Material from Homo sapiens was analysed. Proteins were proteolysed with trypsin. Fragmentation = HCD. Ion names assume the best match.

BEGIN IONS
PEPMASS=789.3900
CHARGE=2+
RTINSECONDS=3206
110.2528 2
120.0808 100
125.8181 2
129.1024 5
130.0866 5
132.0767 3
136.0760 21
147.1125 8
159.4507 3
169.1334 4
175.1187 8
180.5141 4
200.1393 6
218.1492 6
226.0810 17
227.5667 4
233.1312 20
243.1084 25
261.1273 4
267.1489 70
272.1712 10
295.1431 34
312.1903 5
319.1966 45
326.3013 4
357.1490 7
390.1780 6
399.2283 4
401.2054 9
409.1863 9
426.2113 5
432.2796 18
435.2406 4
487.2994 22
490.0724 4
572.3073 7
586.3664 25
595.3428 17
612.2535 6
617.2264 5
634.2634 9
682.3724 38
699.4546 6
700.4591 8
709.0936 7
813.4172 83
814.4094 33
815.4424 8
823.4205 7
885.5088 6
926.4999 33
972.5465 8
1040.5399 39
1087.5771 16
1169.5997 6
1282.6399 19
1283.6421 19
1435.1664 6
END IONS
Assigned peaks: 147.11 = y1+; 218.15 = y2+; 319.20 = y3+; 432.28 = y4+; 595.34 = y5+; 682.37 = y6+; 813.42 = y7+; 926.50 = y8+; 1040.54 = y9+; 1282.64 = y11+; 295.14 = b2+; 409.19 = b3+; 129.10 = y1-H2O+; 130.09 = y1-NH3+; 200.14 = y2-H2O+; 634.26 = b5-NH3+; 267.15 = a2+; 243.11 = int. NQ; 357.15 = int. NQN; 390.18 = int. FNQ; 120.08 = immonium F; 136.08 = immonium Y; 1283.64 = y11+ isotope
Interpretation: FFNQNIMSYITAK picked at isotope +1 (0.45); or FFNQ(deam)NIMSYITAK (0.40)
Precursor neutral mass: 1576.765 Da (M+1 peak)